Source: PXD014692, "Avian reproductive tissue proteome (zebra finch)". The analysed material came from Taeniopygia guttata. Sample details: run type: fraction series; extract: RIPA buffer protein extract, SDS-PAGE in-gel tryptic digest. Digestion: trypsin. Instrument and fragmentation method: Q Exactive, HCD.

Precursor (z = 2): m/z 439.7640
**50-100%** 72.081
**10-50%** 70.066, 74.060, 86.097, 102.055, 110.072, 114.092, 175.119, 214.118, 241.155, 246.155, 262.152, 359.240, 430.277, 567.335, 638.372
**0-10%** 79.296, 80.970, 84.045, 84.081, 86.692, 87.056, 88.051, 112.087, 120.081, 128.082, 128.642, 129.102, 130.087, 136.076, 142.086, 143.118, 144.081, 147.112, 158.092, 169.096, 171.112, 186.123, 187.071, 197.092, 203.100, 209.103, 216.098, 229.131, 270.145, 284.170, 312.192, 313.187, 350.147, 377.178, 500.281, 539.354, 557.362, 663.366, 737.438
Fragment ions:
  175.119 y1
  246.155 y2
  359.240 y3
  430.277 y4
  567.335 y5
  284.170 y5 2+
  638.372 y6
  737.438 y7
  142.086 b1
  241.155 b2
  312.192 b3
  158.092 y1-NH3
  229.131 y2-NH3
  114.092 a1
  143.118 internal VA-CO
  171.112 internal VA
  209.103 internal AH
  72.081 immonium V
  86.097 immonium L/I
  110.072 immonium H
  112.087 immonium R-NH3
Interpretation: [Acetyl]-VVAHALAR [0.90]
Elemental formula: C39H67N13O10
Monoisotopic mass: 877.5134 Da
Mass error: +0.1 ppm
Intensity explained: 62%
Cleavages seen: 7 of 7
Neutral mass: 877.513 Da